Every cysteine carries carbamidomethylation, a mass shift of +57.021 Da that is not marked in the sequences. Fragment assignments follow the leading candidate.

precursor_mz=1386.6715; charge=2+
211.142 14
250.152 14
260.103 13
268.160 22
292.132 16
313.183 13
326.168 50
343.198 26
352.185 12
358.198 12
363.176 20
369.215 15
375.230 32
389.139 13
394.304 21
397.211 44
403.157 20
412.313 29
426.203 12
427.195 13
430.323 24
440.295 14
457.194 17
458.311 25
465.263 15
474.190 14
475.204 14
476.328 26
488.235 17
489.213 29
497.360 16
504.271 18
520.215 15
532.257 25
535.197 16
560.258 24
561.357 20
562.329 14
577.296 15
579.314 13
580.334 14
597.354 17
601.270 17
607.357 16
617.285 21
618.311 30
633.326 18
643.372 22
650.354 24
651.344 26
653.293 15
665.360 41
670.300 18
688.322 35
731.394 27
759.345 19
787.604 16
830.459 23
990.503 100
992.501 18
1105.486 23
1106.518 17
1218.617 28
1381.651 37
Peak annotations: 375.230 = y3 | 504.271 = y4 | 618.311 = y5 | 731.394 = y6 | 830.459 = y7 | 990.503 = y8 | 1105.486 = y9 | 1218.617 = y10 | 1381.651 = y11 | 268.160 = b3 | 397.211 = b4 | 560.258 = b5 | 688.322 = b6 | 759.345 = b7 | 358.198 = y3-NH3 | 601.270 = y5-NH3 | 250.152 = b3-H2O | 670.300 = b6-H2O | 313.183 = internal QAL | 326.168 = internal PVE | 389.139 = internal QME | 617.285 = internal PVEYQ
Possible peptides:
1) APVEYQALMQMEYLDCVINESLR	0.99
Chemical formula: C120H190N30O39S3; Theoretical neutral mass: 2771.2969 Da; Mass error: +11.4 ppm; Matched intensity: 44%; Bonds covered: 14 of 22; Protein match: Cytochrome P450 3A (LOC115579252, A0A671TVE8); Taxon: Sparus aurata; Neutral mass: 2771.328 Da; Residues whose order the peaks leave open: A1-V3, L8-E12, S21-R23

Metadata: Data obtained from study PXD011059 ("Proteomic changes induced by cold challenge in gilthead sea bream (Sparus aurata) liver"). The sample derives from Sparus aurata. Sample details: material: liver (pool of three fish); time: t0 (start, 18 °C); medium: experimental feed formulation; setting: recirculating aquaculture system tanks; extract: urea/thiourea/CHAPS protein extract, filter-aided tryptic digest. Protein cleavage by trypsin. Instrument used: Q-Tof Ultima.